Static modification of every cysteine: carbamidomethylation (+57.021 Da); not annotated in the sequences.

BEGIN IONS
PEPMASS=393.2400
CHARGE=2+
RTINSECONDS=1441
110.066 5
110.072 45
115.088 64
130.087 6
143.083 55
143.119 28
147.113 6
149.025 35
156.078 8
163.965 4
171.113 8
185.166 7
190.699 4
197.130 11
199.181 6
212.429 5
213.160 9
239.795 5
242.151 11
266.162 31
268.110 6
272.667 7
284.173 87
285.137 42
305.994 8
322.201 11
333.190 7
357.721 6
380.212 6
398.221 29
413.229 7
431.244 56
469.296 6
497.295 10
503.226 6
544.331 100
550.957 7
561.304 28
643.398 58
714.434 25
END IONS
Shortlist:
1. AAVLFHK [high]
Modified residues: none
Calculated mass: 784.4596 Da
Share of listed intensity explained: 81%
Cleavages seen: 6 of 6
Species: Homo sapiens
Precursor neutral mass: 784.465 Da
Order not shown by the fragments: none
Explained peaks: 110.072 (imm H); 115.088 (a(2)); 130.087 (y(1)-NH3); 143.083 (b(2)); 143.119 (internal AV-CO); 147.113 (y(1)); 171.113 (internal AV); 185.166 (internal VL-CO); 213.160 (internal VL); 242.151 (b(3)); 266.162 (y(2)-H2O); 272.667 (y(4)(2+)); 284.173 (y(2)); 285.137 (internal FH); 322.201 (y(5)(2+)); 357.721 (y(6)(2+)); 398.221 (internal LFH); 413.229 (y(3)-H2O); 431.244 (y(3)); 544.331 (y(4)); 643.398 (y(5)); 714.434 (y(6))

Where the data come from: Taxon: Homo sapiens. Ion dissociation was performed by HCD.